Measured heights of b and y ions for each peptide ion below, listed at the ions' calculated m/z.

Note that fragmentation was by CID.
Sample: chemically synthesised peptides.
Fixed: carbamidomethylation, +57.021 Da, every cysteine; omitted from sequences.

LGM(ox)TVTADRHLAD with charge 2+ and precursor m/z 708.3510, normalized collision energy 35
205.082	1 = y2
318.148	3 = b3
318.166	3 = y3
399.199	1 = y7++
419.196	3 = b4
455.225	4 = y4
481.242	1 = b9++
499.257	1 = y9++
518.264	5 = b5
549.772	22 = b10++
549.781	22 = y10++
606.314	76 = b11++
611.326	21 = y5
619.312	5 = b6
623.298	8 = y11++
641.832	100 = b12++
651.809	13 = y12++
690.349	26 = b7
726.353	8 = y6
797.390	10 = y7
805.376	5 = b8
898.438	42 = y8
961.477	6 = b9
997.506	6 = y9
1098.536	10 = b10
1098.554	10 = y10
1211.620	1 = b11
1245.589	1 = y11
1302.611	1 = y12

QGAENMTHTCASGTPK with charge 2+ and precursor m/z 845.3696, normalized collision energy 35
244.166	19 = y2
345.213	7 = y3
386.167	2 = b4
402.235	6 = y4
489.267	17 = y5
530.248	10 = y10++
560.304	11 = y6
565.721	10 = b10++
595.768	8 = y11++
644.756	10 = b12++
652.790	7 = y12++
673.267	4 = b13++
717.311	10 = y13++
720.334	53 = y7
723.790	4 = b14++
732.298	15 = b7
752.830	56 = y14++
772.317	17 = b15++
781.340	78 = y15++
821.382	64 = y8
869.357	20 = b8
958.441	100 = y9
970.405	15 = b9
1059.489	80 = y10
1130.435	2 = b10
1190.529	38 = y11
1201.472	11 = b11
1288.505	8 = b12
1304.572	28 = y12
1433.615	2 = y13
1446.574	32 = b14
1504.652	2 = y14
1561.673	5 = y15

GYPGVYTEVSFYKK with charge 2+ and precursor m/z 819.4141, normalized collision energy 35
275.208	1 = y2
318.145	1 = b3
375.166	1 = b4
438.271	1 = y3
450.745	1 = y7++
474.235	3 = b5
501.269	1 = y8++
582.800	1 = y9++
585.340	2 = y4
632.335	1 = y10++
637.298	2 = b6
660.845	1 = y11++
672.372	3 = y5
709.372	100 = y12++
738.346	1 = b7
746.361	1 = b13++
771.440	3 = y6
867.388	1 = b8
900.483	2 = y7
966.457	1 = b9
1001.530	6 = y8
1053.489	1 = b10
1164.594	13 = y9
1200.557	1 = b11
1263.662	1 = y10
1320.683	2 = y11
1363.620	1 = b12
1417.736	2 = y12
1491.715	1 = b13

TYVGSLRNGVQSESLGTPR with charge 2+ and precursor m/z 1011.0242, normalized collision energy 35
373.219	1 = y3
421.208	1 = b4
430.241	1 = y4
508.240	1 = b5
524.283	1 = b10++
537.283	1 = y10++
543.325	2 = y5
588.312	1 = b11++
621.324	1 = b6
630.357	10 = y6
696.349	1 = b13++
739.865	1 = b14++
757.408	1 = y14++
759.400	2 = y7
777.425	8 = b7
796.407	7 = b15++
829.434	2 = y16++
846.432	3 = y8
875.442	4 = b17++
891.468	2 = b8
948.490	3 = b9
960.500	1 = y18++
974.490	4 = y9
1047.558	1 = b10
1073.559	2 = y10
1130.580	100 = y11
1175.617	1 = b11
1244.623	1 = y12
1262.649	1 = b12
1391.691	1 = b13
1400.724	1 = y13
1478.723	1 = b14
1591.807	1 = b15
1648.829	1 = b16
1756.930	1 = y17

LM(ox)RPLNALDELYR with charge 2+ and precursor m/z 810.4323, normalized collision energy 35
261.127	2 = b2
338.182	7 = y2
371.207	3 = b6++
417.228	7 = b3
440.232	4 = y7++
451.266	21 = y3
463.268	1 = b8++
497.254	4 = y8++
514.281	3 = b4
580.309	100 = y4
585.303	3 = b10++
602.322	6 = y10++
627.365	7 = b5
680.373	16 = y11++
695.336	8 = y5
723.376	8 = b12++
741.408	4 = b6
753.890	19 = y12++
812.445	1 = b7
879.457	10 = y7
925.529	5 = b8
993.500	10 = y8
1040.556	62 = b9
1106.584	7 = y9
1169.598	15 = b10
1203.637	52 = y10
1282.682	9 = b11
1359.738	1 = y11
1445.746	12 = b12

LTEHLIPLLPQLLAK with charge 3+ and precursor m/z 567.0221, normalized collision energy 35
166.121	1 = y3++
215.139	1 = b2
218.150	1 = y2
241.124	1 = b4++
297.666	1 = b5++
331.234	2 = y3
335.218	43 = y6++
344.182	1 = b3
354.208	5 = b6++
391.760	9 = y7++
402.734	5 = b7++
444.318	2 = y4
448.302	1 = y8++
459.276	37 = b8++
481.241	1 = b4
496.829	32 = y9++
515.818	68 = b9++
553.371	1 = y10++
572.377	1 = y5
594.325	2 = b5
628.374	1 = b11++
669.429	100 = y6
684.916	3 = b12++
707.409	23 = b6
741.458	8 = b13++
742.964	2 = y13++
776.977	5 = b14++
782.513	7 = y7
793.487	1 = y14++
804.461	1 = b7
895.598	1 = y8
917.545	23 = b8
992.650	6 = y9
1030.630	15 = b9